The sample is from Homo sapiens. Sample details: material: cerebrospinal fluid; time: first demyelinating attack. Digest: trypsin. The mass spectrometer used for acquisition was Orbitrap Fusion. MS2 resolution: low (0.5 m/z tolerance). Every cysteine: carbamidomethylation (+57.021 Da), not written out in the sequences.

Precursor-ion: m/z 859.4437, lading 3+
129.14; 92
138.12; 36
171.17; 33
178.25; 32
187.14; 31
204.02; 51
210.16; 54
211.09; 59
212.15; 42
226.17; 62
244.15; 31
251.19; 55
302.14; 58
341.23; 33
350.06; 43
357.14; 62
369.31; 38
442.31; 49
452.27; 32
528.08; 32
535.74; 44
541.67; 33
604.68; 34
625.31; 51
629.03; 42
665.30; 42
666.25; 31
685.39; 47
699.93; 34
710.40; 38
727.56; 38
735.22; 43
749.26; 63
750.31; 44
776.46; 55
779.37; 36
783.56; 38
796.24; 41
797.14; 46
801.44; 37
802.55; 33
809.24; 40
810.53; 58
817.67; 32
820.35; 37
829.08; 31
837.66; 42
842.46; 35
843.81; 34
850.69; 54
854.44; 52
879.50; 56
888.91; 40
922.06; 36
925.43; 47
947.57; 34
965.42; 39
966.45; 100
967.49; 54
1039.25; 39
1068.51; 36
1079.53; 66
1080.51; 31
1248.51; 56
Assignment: LHVSHKVPGDVSLQLSTLEMDDR (0.90)
Elemental formula: C110H182N32O37S; Calculated monoisotopic mass: 2575.3064 Da; Precursor error: +1.1 ppm; Source protein: V-set and immunoglobulin domain-containing protein 4 (VSIG4, Q9Y279); Position in protein: 86-108; Order not fixed by the main ion series: L1-H2, V3-V7, P8-S12, T17-L18, E19-R23
Marked peaks: 665.30 (y(5)), 879.50 (y(7)), 966.45 (y(8)), 1079.53 (y(9)), 888.91 (y(16)++), 251.19 (b(2)), 629.03 (b(12)++), 685.39 (b(13)++), 801.44 (b(7) or b(22)+++), 967.49 (y(8) 13C), 1080.51 (y(9) 13C)